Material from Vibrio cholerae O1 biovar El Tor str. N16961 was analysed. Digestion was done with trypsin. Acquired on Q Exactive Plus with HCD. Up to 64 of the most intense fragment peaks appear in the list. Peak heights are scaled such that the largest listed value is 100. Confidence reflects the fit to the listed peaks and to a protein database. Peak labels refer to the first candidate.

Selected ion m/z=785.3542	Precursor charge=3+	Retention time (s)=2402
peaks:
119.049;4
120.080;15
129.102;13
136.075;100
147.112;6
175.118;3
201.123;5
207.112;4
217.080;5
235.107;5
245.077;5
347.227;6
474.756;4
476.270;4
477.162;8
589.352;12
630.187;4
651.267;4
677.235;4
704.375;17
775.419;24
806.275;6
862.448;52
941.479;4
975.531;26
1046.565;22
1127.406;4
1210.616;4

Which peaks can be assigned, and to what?
147.112 is y_1 | 347.227 is y_3 | 476.270 is y_4 | 589.352 is y_5 | 704.375 is y_6 | 775.419 is y_7 | 862.448 is y_8 | 975.531 is y_9 | 1046.565 is y_10 | 217.080 is b_2 | 129.102 is y_1-H2O | 477.162 is b_4-H2O | 677.235 is b_6-H2O | 806.275 is b_7-H2O | 1127.406 is b_10-H2O | 201.123 is internal LS | 207.112 is internal YA-CO | 235.107 is internal YA | 245.077 is internal DE | 136.075 is immonium Y

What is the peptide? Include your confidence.
ESYDEAEASYYALSADIESLK, confident

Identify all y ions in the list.
y1, y3, y4, y5, y6, y7, y8, y9 and y10.